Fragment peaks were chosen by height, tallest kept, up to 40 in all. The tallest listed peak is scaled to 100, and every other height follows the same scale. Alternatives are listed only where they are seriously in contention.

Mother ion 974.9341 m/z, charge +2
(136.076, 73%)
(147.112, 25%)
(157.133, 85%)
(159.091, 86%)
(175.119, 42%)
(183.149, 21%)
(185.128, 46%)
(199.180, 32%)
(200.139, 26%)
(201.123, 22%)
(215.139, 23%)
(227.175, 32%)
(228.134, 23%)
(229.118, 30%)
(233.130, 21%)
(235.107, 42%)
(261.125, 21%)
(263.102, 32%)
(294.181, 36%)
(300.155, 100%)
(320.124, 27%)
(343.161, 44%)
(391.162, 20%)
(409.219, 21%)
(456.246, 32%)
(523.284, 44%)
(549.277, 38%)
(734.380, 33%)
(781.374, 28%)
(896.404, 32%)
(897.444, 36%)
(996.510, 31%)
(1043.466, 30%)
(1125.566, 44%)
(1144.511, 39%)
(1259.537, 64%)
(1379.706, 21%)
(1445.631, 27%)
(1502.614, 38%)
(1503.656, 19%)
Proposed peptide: AIDFGWDTFDEETQFK
Posterior probability: 0.99
Alternative assignments: none
Mods: none
Calculated monoisotopic mass: 1947.8527 Da
Precursor error: +0.5 ppm
Intensity explained: 54%
Bond coverage: 11 of 15
Precursor neutral mass: 1947.854 Da
Order taken from the database: A1-I2, F4-G5, T13-Q14
Fragment ions:
(136.076, 73%) <?>
(147.112, 25%) <y1>
(157.133, 85%) <a2>
(159.091, 86%) <imm W>
(175.119, 42%) <?>
(183.149, 21%) <?>
(185.128, 46%) <b2>
(199.180, 32%) <?>
(200.139, 26%) <?>
(201.123, 22%) <internal ID-CO>
(215.139, 23%) <?>
(227.175, 32%) <?>
(228.134, 23%) <?>
(229.118, 30%) <internal ID>
(233.130, 21%) <?>
(235.107, 42%) <internal DF-CO>
(261.125, 21%) <?>
(263.102, 32%) <internal DF>
(294.181, 36%) <y2>
(300.155, 100%) <b3>
(320.124, 27%) <internal DFG>
(343.161, 44%) <?>
(391.162, 20%) <?>
(409.219, 21%) <?>
(456.246, 32%) <?>
(523.284, 44%) <y4>
(549.277, 38%) <?>
(734.380, 33%) <?>
(781.374, 28%) <y6>
(896.404, 32%) <y7>
(897.444, 36%) <?>
(996.510, 31%) <?>
(1043.466, 30%) <y8>
(1125.566, 44%) <?>
(1144.511, 39%) <y9>
(1259.537, 64%) <y10>
(1379.706, 21%) <?>
(1445.631, 27%) <y11>
(1502.614, 38%) <?>
(1503.656, 19%) <?>

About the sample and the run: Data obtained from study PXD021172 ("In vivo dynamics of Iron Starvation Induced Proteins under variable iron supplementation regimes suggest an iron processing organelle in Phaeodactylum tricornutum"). The sample under study is from Phaeodactylum tricornutum. The proteins were cleaved with trypsin. These spectra were measured on Q Exactive Plus.